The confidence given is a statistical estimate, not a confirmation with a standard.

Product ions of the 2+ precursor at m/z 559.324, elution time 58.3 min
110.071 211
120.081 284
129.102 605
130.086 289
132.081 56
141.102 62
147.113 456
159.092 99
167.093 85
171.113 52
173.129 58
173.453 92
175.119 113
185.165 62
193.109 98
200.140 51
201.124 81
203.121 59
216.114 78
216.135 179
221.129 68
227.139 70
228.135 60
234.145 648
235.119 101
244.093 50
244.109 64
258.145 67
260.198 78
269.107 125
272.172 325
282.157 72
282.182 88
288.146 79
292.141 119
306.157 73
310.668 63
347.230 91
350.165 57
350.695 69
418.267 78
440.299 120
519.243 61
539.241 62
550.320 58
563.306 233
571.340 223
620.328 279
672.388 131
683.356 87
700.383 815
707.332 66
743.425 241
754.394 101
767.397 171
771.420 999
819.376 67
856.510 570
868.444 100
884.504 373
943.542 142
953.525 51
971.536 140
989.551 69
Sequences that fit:
1) RIVAMEALSK, 0.80
2) RLVAMEALSK, 0.20
Measured neutral mass: 1116.633 Da
Assigned peaks, taking the likeliest candidate: 129.10 is y1-H2O, 130.09 is y1-NH3, 147.11 is y1, 171.11 is int(VA), 173.13 is int(LS-CO), 201.12 is int(LS), 216.14 is y2-H2O, 234.15 is y2, 347.23 is y3, 350.70 is b6^2, 418.27 is y4, 440.30 is b4, 550.32 is parent-H2O^2, 571.34 is b5, 672.39 is a6, 683.36 is b6-NH3, 700.38 is b6, 743.43 is a7, 754.39 is b7-NH3, 771.42 is b7, 856.51 is a8, 884.50 is b8, 943.54 is a9, 953.53 is b9-H2O, 971.54 is b9

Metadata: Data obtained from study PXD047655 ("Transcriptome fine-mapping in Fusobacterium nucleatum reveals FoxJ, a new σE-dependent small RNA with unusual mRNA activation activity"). The sample originates from Fusobacterium nucleatum subsp. nucleatum ATCC 23726. The digestion used trypsin. The fragmentation method was HCD, and the measurements were made on Orbitrap Fusion.